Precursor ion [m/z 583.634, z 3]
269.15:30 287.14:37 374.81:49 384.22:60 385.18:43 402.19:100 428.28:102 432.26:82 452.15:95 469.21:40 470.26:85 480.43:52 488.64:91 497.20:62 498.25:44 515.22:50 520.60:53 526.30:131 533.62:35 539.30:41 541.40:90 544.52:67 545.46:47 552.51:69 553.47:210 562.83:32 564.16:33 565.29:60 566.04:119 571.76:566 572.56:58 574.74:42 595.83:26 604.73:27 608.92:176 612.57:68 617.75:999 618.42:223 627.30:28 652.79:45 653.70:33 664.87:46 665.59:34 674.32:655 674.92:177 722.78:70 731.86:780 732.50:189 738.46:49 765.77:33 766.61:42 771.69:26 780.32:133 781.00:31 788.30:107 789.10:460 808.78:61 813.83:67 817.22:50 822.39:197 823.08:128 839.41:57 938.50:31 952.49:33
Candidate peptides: {"DGNDLEEIDK(+8.01)AITTAK(+8.01)": 0.99}
Modifications: a heavy SILAC label on K10 and a heavy SILAC label on K16 | Explained intensity: 52% | Bond coverage: 9 of 15 | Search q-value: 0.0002 | From protein: Transketolase (tkt, P66962) | Organism: Staphylococcus aureus | Precursor neutral mass: 1747.880 Da | Order not fixed by the main ion series: D1-G2, E7-I8, D9-K10, T13-K16
Assignments: 428.28 y4+; 541.40 y5+ +I; 612.57 y6+ +A; 432.26 y8++ +DK(+8.01); 553.47 y10++ +EI; 617.75 y11++ +E; 674.32 y12++ +L; 731.86 y13++ +D; 789.10 y14++ +N; 287.14 b3+ +DGN; 402.19 b4+ +D; 515.22 b5+ +L; 608.92 y11-H2O++; 269.15 b3-H2O+; 497.20 b5-H2O+; 627.30 b6-NH3+; 488.64 y13+++ or y9++

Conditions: The sample originates from Staphylococcus aureus subsp. aureus str. Newman. enzyme=trypsin. Fragmentation mode: CID. Low-resolution MS/MS; allow 0.5 m/z on fragment masses.